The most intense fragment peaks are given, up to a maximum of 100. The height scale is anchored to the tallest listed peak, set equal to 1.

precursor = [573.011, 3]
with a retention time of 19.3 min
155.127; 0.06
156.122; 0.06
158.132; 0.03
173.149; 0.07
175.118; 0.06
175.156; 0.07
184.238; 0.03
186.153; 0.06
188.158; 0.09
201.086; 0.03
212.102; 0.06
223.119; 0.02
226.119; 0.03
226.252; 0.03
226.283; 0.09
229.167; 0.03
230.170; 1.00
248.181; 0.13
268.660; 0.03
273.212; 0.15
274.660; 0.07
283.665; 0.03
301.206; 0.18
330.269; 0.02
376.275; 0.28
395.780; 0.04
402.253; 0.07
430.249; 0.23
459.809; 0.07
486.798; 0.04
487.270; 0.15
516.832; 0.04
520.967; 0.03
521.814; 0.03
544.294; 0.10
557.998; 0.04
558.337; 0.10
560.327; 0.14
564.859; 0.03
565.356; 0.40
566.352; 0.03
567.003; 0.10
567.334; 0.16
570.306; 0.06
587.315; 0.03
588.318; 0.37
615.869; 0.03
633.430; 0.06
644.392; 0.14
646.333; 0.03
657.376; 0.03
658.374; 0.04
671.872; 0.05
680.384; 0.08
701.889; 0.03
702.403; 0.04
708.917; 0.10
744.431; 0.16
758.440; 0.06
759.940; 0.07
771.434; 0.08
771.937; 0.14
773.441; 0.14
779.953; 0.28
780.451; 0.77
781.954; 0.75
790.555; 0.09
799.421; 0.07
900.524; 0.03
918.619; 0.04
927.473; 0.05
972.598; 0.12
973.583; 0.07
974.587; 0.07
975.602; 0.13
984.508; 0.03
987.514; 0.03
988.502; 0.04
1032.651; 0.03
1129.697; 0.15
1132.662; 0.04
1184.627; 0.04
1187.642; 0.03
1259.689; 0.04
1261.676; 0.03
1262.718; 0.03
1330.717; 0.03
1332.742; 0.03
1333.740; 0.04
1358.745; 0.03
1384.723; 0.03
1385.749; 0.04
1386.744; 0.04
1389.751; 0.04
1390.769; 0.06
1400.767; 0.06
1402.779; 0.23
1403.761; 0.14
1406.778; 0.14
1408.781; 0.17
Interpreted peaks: cleaved tag 230.170 | a1 273.212 | b1 301.206 | y1 376.275 | y3^2 395.780 | a2 402.253 | b2 430.249 | y4^2 459.809 | b3 487.270 | y5^2 516.832 | a4 560.327 | y6^2 565.356 | p-H2O^3 567.003 | p-NH3^3 567.334 | b4-H2O 570.306 | b4 588.318 | y8^2 644.392 | y9^2 708.917 | y3 790.555 | b6 799.421 | y4 918.619 | b7 927.473 | y5 1032.651 | y6 1129.697
Top candidate: [TMT6plex]-AEGTPNQGK[TMT6plex]K[TMT6plex], secure
PTMs: a TMT 6/10/11-plex tag on the N-terminus, a TMT 6/10/11-plex tag on K9 and a TMT 6/10/11-plex tag on K10
Elemental formula: C66[13C]12H132N17[15N]3O22
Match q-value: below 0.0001
From protein: Ribosome-binding protein 1 (RRBP1, Q9P2E9)
Species: Homo sapiens
Precursor neutral mass: 1716.011 Da

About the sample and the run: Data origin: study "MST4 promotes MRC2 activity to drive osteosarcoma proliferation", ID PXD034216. The sample was obtained from Homo sapiens. The sample: strain: SaOS-2; material: osteosarcoma cells; tmt mix: MST4 overexpression and empty vector control, three replicates each. Proteins were proteolysed with trypsin. Spectra were acquired by HCD fragmentation; the instrument was Orbitrap Fusion.